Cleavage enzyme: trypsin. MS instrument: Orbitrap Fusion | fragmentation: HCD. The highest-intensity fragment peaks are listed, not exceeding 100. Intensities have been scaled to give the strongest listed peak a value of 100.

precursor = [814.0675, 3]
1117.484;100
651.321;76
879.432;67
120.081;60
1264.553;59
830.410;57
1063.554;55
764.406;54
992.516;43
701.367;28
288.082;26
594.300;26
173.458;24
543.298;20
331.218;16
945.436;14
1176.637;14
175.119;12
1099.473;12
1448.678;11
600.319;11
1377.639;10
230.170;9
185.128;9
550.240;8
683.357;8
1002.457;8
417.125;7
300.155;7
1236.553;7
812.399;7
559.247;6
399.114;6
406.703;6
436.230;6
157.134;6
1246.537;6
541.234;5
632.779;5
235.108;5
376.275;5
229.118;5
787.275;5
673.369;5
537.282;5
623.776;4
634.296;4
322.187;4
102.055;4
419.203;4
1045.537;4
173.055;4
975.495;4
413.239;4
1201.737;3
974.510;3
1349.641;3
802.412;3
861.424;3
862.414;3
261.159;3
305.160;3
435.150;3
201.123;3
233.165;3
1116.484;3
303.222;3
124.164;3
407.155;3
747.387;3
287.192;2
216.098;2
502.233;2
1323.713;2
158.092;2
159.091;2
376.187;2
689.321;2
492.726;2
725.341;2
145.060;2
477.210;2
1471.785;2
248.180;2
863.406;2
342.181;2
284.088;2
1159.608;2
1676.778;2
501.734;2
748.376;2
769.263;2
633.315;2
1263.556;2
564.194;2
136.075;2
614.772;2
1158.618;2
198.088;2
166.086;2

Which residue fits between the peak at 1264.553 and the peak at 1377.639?
The gap equals 113.086 and corresponds to leucine or isoleucine (L/I), which has a residue mass of 113.084.

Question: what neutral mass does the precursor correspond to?
The m/z less the proton mass (1.00728), all multiplied by 3, is 2439.181 Da.

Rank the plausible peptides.
- (tmt)-TPDGTEN(deam)GDFLALDLGGTNFR (99%)

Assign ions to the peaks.
y1 175.119
y2 322.187
y3 436.230
y4 537.282
y5 594.300
y6 651.321
y7 764.406
y8 879.432
y9 992.516
y10 1063.554
y11 1176.637
y12 1323.713
y14(2+) 748.376
b1 331.218
b3 543.298
b4 600.319
b5 701.367
b6 830.410
b7 945.436
b8 1002.457
b9 1117.484
b10 1264.553
b11 1377.639
b12 1448.678
b14 1676.778
y1-NH3 158.092
y2-NH3 305.160
y3-NH3 419.203
y6-H2O 633.315
y6-NH3 634.296
y8-H2O 861.424
y9-H2O 974.510
y9-NH3 975.495
y10-H2O 1045.537
y11-H2O 1158.618
y11-NH3 1159.608
b5-H2O 683.357
b6-H2O 812.399
b9-H2O 1099.473
b10-H2O 1246.537
a1 303.222
a5 673.369
a6 802.412
a10 1236.553
a11 1349.641
int(DG-CO) 145.060
int(LA-CO) 157.134
int(DG) 173.055
int(LA) 185.128
int(TN-H2O) 198.088
int(LD-CO) 201.123
int(TN) 216.098
int(LD) 229.118
int(FL-CO) 233.165
int(FL) 261.159
int(N(deam)GD) 288.082
int(ALD) 300.155
int(DFL) 376.187
int(LALD) 413.239
int(EN(deam)GD) 417.125
int(N(deam)GDF) 435.150
imm. E 102.055
imm. F 120.081
cleaved tag 230.170